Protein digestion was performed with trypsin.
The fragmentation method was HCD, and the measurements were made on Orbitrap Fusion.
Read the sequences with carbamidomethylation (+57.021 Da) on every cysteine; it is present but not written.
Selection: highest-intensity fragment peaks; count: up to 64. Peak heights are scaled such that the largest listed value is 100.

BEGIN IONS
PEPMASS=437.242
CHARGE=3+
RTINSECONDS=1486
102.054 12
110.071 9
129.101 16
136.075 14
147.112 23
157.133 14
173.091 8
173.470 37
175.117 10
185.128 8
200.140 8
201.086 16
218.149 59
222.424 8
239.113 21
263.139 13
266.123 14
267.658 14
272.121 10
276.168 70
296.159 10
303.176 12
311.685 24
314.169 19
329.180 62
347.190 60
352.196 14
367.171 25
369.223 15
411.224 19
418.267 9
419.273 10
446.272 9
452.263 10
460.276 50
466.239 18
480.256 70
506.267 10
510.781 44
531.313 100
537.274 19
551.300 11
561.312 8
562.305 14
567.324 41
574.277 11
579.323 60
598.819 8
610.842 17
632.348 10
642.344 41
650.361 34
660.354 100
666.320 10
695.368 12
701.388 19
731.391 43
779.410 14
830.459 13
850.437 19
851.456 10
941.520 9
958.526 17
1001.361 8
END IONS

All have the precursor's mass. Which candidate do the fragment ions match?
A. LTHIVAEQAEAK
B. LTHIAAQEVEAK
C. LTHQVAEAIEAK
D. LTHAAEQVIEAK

Answer: C
Looking at matched b and y ions, we get 6 for A, 6 for B, 16 for C and 8 for D.

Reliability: secure
Peak identities:
  102.054 imm(E)
  110.071 imm(H)
  129.101 y1-H2O+
  147.112 y1+
  157.133 AI-CO internal
  173.091 AE-CO internal
  185.128 AI internal
  200.140 y2-H2O+
  201.086 AE internal
  218.149 y2+
  239.113 TH internal
  266.123 HQ internal
  272.121 AEA internal
  296.159 EAI-H2O internal
  314.169 EAI internal
  329.180 y3-H2O+
  347.190 y3+
  352.196 b3+
  367.171 THQ internal
  452.263 a4+
  460.276 y4+
  466.239 THQV internal
  480.256 b4+
  531.313 y5+
  561.312 b5-H2O+
  579.323 b5+
  598.819 y11++
  632.348 b6-H2O+
  642.344 y6-H2O+
  650.361 b6+
  660.354 y6+
  731.391 y7+
  779.410 b7+
  830.459 y8+
  850.437 b8+
  958.526 y9+